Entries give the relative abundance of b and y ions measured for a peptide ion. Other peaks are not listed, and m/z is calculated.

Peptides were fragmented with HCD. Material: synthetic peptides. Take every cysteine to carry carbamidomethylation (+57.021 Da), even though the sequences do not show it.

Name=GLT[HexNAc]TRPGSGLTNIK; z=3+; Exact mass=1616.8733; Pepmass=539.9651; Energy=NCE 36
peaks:
147.113: 1.000 (y1),
171.113: 0.280 (b2),
260.197: 0.510 (y2),
374.240: 0.300 (y3),
475.287: 0.120 (y4),
521.804: 0.060 (y10++),
572.328: 0.080 (y11++),
886.499: 0.400 (y9),
1042.600: 0.170 (y10)

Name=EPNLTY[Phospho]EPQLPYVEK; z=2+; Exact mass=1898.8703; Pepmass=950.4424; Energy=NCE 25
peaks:
147.113: 0.030 (y1),
227.103: 0.020 (b2),
276.155: 0.170 (y2),
341.146: 0.030 (b3),
375.224: 0.100 (y3),
454.230: 0.070 (b4),
538.287: 0.100 (y4),
555.277: 0.060 (b5),
635.340: 1.000 (y5),
723.831: 0.030 (y11++),
748.424: 0.240 (y6),
885.921: 0.030 (y14++),
927.350: 0.100 (b7),
973.535: 0.750 (y8),
1102.578: 0.360 (y9),
1265.545: 0.070 (b10),
1345.608: 0.400 (y10),
1446.655: 0.350 (y11)

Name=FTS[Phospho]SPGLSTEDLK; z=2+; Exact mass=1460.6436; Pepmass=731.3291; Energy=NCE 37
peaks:
147.113: 0.320 (y1),
249.123: 0.320 (b2),
260.197: 0.570 (y2),
375.224: 0.190 (y3),
416.122: 0.060 (b3),
480.256: 0.460 (y9++),
504.266: 0.140 (y4),
605.314: 0.260 (y5),
692.346: 0.580 (y6),
805.430: 0.200 (y7),
862.452: 0.590 (y8),
959.504: 1.000 (y9),
1046.536: 0.090 (y10)